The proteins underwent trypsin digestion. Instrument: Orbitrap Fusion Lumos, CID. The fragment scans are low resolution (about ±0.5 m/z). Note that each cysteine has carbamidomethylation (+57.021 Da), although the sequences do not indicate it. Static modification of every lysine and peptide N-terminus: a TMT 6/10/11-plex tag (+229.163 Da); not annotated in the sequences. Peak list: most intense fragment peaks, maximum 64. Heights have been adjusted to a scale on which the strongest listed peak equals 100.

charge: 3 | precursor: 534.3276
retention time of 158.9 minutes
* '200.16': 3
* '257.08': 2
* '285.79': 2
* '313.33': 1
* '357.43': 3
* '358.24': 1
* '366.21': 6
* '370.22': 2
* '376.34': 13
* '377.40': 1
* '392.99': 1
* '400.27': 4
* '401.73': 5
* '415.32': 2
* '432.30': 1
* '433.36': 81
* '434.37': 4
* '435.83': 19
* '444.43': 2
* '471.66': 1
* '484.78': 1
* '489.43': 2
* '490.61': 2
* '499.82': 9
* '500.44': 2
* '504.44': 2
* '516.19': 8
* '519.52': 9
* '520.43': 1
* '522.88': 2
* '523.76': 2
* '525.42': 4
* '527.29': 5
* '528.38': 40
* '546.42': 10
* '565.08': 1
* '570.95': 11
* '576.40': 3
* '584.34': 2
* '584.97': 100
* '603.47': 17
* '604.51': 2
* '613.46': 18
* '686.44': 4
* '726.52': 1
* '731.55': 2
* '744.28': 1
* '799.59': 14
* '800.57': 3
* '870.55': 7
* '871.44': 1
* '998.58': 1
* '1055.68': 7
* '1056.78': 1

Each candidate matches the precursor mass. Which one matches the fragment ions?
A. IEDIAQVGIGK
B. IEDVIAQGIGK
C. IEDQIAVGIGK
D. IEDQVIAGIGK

IEDVIAQGIGK, option B. b and y ions matched: 8 for A, 13 for B, 7 for C and 7 for D.

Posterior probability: 99%
Identified fragments: 357.43 is y5-H2O^2, 366.21 is y5^2, 376.34 is y1, 377.40 is y1 13C, 400.27 is b5^2, 401.73 is y6^2, 433.36 is y2, 434.37 is y2 13C, 435.83 is b6^2, 499.82 is b7^2, 519.52 is b8-H2O^2, 546.42 is y3, 584.97 is b9^2, 603.47 is y4, 613.46 is b10^2, 686.44 is b4, 731.55 is y5, 799.59 is b5, 800.57 is b5 13C, 870.55 is b6, 871.44 is b6 13C, 998.58 is b7, 1055.68 is b8, 1056.78 is b8 13C